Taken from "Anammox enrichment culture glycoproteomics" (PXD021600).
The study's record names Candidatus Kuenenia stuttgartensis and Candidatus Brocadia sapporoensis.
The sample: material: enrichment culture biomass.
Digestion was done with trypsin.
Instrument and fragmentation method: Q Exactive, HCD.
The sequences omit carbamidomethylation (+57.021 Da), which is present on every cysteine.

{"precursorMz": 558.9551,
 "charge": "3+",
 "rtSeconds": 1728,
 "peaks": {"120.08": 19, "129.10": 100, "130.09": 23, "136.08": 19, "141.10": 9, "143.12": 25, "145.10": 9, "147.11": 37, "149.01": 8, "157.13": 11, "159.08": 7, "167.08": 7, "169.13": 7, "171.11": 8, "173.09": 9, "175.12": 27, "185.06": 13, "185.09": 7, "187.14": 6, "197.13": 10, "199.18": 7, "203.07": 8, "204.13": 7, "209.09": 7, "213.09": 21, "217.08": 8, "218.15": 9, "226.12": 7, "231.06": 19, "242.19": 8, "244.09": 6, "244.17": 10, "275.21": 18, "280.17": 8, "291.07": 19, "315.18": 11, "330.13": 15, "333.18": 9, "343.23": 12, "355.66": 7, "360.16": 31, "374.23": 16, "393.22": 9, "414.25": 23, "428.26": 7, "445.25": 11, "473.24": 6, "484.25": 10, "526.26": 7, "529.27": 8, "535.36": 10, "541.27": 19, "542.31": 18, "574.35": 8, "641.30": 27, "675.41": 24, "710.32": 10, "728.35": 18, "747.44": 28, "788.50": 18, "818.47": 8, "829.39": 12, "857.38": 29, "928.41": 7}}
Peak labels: 147.11 y1 +K, 275.21 y2 +K, 535.36 y4 +FI, 747.44 y6 +PD, 374.23 y6 2+, 818.47 y7 +A, 159.08 b2 +AS, 315.18 b3 +R, 641.30 b6 +PND, 857.38 b8 +SE, 928.41 b9 +A, 129.10 y1-H2O, 130.09 y1-NH3, 710.32 b7-H2O, 355.66 b7-H2O 2+, 829.39 a8, 360.16 internal PDF, 473.24 internal PDFI, 120.08 immonium F
Putative peptide: ASRPNDSEAPDFIKK
Probability: 0.99
Also possible: -
Elemental formula: C72H115N21O25
Theoretical neutral mass: 1673.8373 Da
Error: +3.7 ppm
Intensity explained: 43%
Species: Kuenenia stuttgartiensis
Observed mass: 1673.843 Da